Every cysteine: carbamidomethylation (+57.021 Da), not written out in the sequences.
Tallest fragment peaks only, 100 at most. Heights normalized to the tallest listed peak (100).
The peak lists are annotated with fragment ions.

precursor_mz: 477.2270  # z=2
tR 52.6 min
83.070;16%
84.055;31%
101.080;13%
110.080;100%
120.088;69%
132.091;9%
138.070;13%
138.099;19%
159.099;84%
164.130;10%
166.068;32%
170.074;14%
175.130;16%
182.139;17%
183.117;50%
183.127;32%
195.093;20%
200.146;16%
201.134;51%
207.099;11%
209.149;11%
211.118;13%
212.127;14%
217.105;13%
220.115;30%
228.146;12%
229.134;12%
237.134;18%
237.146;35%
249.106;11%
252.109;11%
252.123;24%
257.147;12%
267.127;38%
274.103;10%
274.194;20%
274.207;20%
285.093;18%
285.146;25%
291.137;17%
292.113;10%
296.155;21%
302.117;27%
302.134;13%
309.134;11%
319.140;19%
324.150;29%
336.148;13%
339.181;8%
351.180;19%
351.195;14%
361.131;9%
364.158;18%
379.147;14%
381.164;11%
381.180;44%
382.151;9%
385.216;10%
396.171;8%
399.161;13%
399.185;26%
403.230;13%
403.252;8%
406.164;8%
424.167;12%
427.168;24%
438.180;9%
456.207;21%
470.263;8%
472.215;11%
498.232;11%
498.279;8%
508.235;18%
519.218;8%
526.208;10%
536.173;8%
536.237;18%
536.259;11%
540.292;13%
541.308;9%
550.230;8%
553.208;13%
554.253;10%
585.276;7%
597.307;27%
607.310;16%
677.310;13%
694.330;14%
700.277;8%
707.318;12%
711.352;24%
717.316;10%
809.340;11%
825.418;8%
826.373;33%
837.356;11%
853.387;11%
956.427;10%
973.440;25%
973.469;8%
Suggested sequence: none found

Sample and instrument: Sample conditions: organism: Helicobacter pylori. Protein cleavage by trypsin.